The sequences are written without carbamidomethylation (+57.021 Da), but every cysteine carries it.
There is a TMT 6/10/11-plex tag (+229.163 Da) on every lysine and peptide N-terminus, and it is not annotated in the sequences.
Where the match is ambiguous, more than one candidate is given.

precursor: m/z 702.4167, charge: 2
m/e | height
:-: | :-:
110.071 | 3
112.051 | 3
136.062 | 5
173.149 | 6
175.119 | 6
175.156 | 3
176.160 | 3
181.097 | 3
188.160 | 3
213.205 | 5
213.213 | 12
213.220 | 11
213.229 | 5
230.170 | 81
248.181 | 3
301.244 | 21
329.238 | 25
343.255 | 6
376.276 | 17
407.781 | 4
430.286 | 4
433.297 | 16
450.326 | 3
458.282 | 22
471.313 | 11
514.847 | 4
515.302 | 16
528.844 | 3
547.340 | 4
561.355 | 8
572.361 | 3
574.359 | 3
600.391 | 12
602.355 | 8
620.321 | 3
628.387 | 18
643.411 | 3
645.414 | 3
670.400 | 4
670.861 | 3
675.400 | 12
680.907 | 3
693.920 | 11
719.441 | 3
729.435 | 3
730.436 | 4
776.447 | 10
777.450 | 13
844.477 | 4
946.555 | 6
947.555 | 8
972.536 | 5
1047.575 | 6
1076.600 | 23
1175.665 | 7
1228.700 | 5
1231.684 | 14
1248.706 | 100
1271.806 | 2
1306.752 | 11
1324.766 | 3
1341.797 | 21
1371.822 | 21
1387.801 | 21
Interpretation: VEGITNQGK - 0.99
Molecular formula: C55[13C]8H108N14[15N]2O19
Matched intensity: 39%
Organism: Homo sapiens
Residues whose order the peaks leave open: none
Peak identities: y1 at 376.276, y2 at 433.297, y3 at 561.355, y4 at 675.400, y5 at 776.447, y7 at 946.555, b1 at 329.238, b2 at 458.282, b3 at 515.302, b4 at 628.387, b5 at 729.435, a1 at 301.244, a2 at 430.286, a4 at 600.391, whole tag at 230.170

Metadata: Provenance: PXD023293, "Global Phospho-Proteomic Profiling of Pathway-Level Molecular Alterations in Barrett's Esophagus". This one is from Homo sapiens. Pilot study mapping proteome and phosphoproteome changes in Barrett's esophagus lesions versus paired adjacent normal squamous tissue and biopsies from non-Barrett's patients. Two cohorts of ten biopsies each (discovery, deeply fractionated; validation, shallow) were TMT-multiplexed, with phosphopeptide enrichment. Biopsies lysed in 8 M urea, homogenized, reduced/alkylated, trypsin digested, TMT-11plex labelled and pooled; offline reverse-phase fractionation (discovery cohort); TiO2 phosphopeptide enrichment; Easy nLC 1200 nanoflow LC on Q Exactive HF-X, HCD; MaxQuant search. The peptides come from proteins digested with trypsin. Acquisition instrument: Q Exactive HF-X. Peaks come from MaxQuant's processed lists, in which most multiply charged fragments are given as 1+.